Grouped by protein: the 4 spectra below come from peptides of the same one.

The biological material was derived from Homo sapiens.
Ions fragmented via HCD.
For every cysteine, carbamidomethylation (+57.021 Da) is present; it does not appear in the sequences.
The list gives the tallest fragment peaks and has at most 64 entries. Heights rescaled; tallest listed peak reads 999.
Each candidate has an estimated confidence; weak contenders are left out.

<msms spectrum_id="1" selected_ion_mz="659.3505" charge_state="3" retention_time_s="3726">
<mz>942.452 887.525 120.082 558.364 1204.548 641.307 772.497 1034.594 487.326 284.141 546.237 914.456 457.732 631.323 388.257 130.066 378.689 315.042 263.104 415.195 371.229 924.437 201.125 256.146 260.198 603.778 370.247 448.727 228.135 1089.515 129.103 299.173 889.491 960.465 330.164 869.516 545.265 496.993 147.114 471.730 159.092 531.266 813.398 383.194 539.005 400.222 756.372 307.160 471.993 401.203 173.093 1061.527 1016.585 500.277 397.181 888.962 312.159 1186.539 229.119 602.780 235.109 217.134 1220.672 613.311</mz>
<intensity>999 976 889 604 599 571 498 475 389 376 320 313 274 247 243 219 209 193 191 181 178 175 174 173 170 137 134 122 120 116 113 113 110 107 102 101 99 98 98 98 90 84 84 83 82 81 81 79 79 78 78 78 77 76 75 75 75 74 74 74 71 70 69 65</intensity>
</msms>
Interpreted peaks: 147.114 -> y1, 260.198 -> y2, 388.257 -> y3, 487.326 -> y4, 558.364 -> y5, 772.497 -> y7, 887.525 -> y8, 1034.594 -> y9, 1220.672 -> y10, 415.195 -> b3, 330.164 -> b5²⁺, 756.372 -> b6, 378.689 -> b6²⁺, 942.452 -> b7, 471.730 -> b7²⁺, 1089.515 -> b8, 545.265 -> b8²⁺, 1204.548 -> b9, 602.780 -> b9²⁺, 129.103 -> y1-H2O, 370.247 -> y3-H2O, 371.229 -> y3-NH3, 869.516 -> y8-H2O, 1016.585 -> y9-H2O, 397.181 -> b3-H2O, 641.307 -> b5-H2O, 924.437 -> b7-H2O, 1186.539 -> b9-H2O, 914.456 -> a7, 1061.527 -> a8, 173.093 -> int. TA, 201.125 -> int. DL-CO, 228.135 -> int. VQ, 229.119 -> int. DL, 235.109 -> int. FD-CO, 256.146 -> int. PW-CO, 263.104 -> int. FD, 284.141 -> int. PW, 299.173 -> int. AVQ, 400.222 -> int. TAVQ, 401.203 -> int. DLTA, 546.237 -> int. PWFD, 120.082 -> imm. F, 159.092 -> imm. W
Possible identities: {"Q[+0.9840]ERPFPWFDLTAVQLK": 0.99}

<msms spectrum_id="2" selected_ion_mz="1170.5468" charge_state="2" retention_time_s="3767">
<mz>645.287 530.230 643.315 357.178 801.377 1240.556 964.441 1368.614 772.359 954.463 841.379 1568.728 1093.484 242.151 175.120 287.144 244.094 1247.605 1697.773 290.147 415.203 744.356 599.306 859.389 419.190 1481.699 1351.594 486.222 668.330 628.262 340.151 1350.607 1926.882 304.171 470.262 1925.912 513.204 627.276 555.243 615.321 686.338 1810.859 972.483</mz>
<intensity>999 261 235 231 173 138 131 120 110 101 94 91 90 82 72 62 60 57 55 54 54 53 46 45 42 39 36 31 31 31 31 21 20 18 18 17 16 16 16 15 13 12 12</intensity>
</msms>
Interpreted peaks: 175.120 -> y1, 290.147 -> y2, 419.190 -> y3, 645.287 -> y5, 744.356 -> y6, 801.377 -> y7, 964.441 -> y8, 1093.484 -> y9, 1240.556 -> y10, 1368.614 -> y11, 1481.699 -> y12, 1568.728 -> y13, 1697.773 -> y14, 1810.859 -> y15, 287.144 -> b2, 415.203 -> b3, 530.230 -> b4, 643.315 -> b5, 772.359 -> b6, 859.389 -> b7, 972.483 -> b8, 1247.605 -> b10, 627.276 -> y5-H2O, 628.262 -> y5-NH3, 1350.607 -> y11-H2O, 1351.594 -> y11-NH3, 513.204 -> b4-NH3, 841.379 -> b7-H2O, 954.463 -> b8-H2O, 615.321 -> a5, 242.151 -> int. LQ, 244.094 -> int. QD, 357.178 -> int. LQD, 470.262 -> int. LQDL, 486.222 -> int. QDLE
Possible identities: {"[+42.0106]-MLQDLESLQFEYGVPEEDR": 0.99}

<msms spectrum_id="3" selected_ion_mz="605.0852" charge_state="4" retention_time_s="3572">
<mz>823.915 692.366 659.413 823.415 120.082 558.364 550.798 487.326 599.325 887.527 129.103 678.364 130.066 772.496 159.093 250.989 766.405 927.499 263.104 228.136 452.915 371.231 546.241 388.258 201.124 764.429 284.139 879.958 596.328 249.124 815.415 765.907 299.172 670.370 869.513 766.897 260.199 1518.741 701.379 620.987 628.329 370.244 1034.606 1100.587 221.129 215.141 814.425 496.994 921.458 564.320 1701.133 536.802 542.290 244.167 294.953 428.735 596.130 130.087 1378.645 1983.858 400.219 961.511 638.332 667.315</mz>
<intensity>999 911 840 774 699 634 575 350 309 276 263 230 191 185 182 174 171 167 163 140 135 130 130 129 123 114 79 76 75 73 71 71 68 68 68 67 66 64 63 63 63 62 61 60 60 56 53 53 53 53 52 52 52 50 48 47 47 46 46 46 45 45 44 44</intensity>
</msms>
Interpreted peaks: 260.199 -> y2, 388.258 -> y3, 487.326 -> y4, 244.167 -> y4²⁺, 558.364 -> y5, 659.413 -> y6, 772.496 -> y7, 887.527 -> y8, 428.735 -> b7²⁺, 1100.587 -> b9, 550.798 -> b9²⁺, 599.325 -> b10²⁺, 692.366 -> b11²⁺, 765.907 -> b12²⁺, 823.415 -> b13²⁺, 879.958 -> b14²⁺, 129.103 -> y1-H2O, 130.087 -> y1-NH3, 370.244 -> y3-H2O, 371.231 -> y3-NH3, 869.513 -> y8-H2O, 542.290 -> b9-NH3²⁺, 201.124 -> int. LS, 215.141 -> int. LT, 228.136 -> int. NL, 263.104 -> int. FD, 284.139 -> int. PW, 299.172 -> int. AVQ, 400.219 -> int. TAVQ, 546.241 -> int. PWFD, 120.082 -> imm. F, 159.093 -> imm. W, 823.915 -> b13²⁺ M+1
Possible identities: {"KNLSQERPFPWFDLTAVQLK": 0.99}

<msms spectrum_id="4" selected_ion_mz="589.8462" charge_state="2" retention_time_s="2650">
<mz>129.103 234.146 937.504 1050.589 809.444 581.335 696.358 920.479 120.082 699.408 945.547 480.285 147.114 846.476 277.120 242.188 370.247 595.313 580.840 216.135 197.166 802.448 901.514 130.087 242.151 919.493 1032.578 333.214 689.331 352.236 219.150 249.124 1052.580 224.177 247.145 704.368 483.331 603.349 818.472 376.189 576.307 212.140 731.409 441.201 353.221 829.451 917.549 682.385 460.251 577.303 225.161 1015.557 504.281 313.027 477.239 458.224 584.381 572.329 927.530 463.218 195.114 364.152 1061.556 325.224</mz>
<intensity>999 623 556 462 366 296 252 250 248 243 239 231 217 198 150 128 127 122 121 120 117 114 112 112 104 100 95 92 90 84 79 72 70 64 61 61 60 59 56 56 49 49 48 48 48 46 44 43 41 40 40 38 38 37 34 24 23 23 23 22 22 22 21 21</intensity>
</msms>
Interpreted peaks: 147.114 -> y1, 234.146 -> y2, 333.214 -> y3, 480.285 -> y4, 595.313 -> y5, 696.358 -> y6, 809.444 -> y7, 937.504 -> y8, 1050.589 -> y9, 242.188 -> b2, 370.247 -> b3, 483.331 -> b4, 584.381 -> b5, 699.408 -> b6, 846.476 -> b7, 945.547 -> b8, 1032.578 -> b9, 129.103 -> y1-H2O, 130.087 -> y1-NH3, 216.135 -> y2-H2O, 577.303 -> y5-H2O, 919.493 -> y8-H2O, 920.479 -> y8-NH3, 460.251 -> y8-H2O²⁺, 224.177 -> b2-H2O, 225.161 -> b2-NH3, 352.236 -> b3-H2O, 353.221 -> b3-NH3, 682.385 -> b6-NH3, 829.451 -> b7-NH3, 927.530 -> b8-H2O, 1015.557 -> b9-NH3, 917.549 -> a8, 580.840 -> precursor-H2O²⁺, 581.335 -> precursor-NH3²⁺, 219.150 -> int. FV-CO, 242.151 -> int. LQ, 247.145 -> int. FV, 364.152 -> int. TDF, 458.224 -> int. QLTD, 463.218 -> int. TDFV, 477.239 -> int. LTDF, 120.082 -> imm. F
Possible identities: {"KLQLTDFVSK": 0.99}

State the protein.
NADP-dependent oxidoreductase domain-containing protein 1 (NOXRED1, Q6NXP6).

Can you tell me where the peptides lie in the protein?
MLQDLESLQFEYGVPEEDR (3-21), KLQLTDFVSK (283-292), KNLSQERPFPWFDLTAVQLK (296-315), QERPFPWFDLTAVQLK (300-315).

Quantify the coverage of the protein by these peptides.
The coverage comes to 49 of 359 residues, or 14%.